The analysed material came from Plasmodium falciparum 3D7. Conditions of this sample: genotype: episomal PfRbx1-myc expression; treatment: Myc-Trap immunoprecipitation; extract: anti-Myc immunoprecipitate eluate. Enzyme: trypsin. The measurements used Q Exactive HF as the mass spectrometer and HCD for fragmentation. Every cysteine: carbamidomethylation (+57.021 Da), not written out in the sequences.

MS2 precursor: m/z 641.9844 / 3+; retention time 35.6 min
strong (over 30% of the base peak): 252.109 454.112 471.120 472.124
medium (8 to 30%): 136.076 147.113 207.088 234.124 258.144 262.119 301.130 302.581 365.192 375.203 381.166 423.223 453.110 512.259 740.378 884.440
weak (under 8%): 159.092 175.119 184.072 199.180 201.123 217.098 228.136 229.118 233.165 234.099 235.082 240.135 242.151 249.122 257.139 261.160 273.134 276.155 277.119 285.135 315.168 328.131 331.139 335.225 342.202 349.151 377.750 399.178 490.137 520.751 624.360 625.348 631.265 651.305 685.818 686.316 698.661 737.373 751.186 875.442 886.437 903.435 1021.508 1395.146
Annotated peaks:
  136.076 imm. Y
  147.113 y1+
  234.099 b2-H2O+
  235.082 b2-NH3+
  252.109 b2+
  258.144 y2-H2O+
  276.155 y2+
  315.168 int NSI
  331.139 int FNS-H2O
  342.202 int LLD
  349.151 int FNS
  375.203 int NFL
  381.166 b3-H2O+
  399.178 b3+
  423.223 y3+
  512.259 b4+
  520.751 b8++
  625.348 b5+
  651.305 b10++
  685.818 b11-H2O++
  686.316 b11-H2O++ isotope
  740.378 b6+
  875.442 a7+
  903.435 b7+
  1021.508 y8+
First choice: HNFLLDYHFNSIFEK
Match confidence: 0.99
Other candidates: none found
Elemental formula: C92H126N22O24 | Calculated mass: 1922.9315 Da | Matched intensity: 35% | Backbone bonds with an ion: 11 of 14 | Protein: Rhoptry-associated protein 1 (PF3D7_1410400, Q8ILZ1) | Residues: 644-658 | Residues whose order the peaks leave open: H1-N2, F9-N10, S11-I12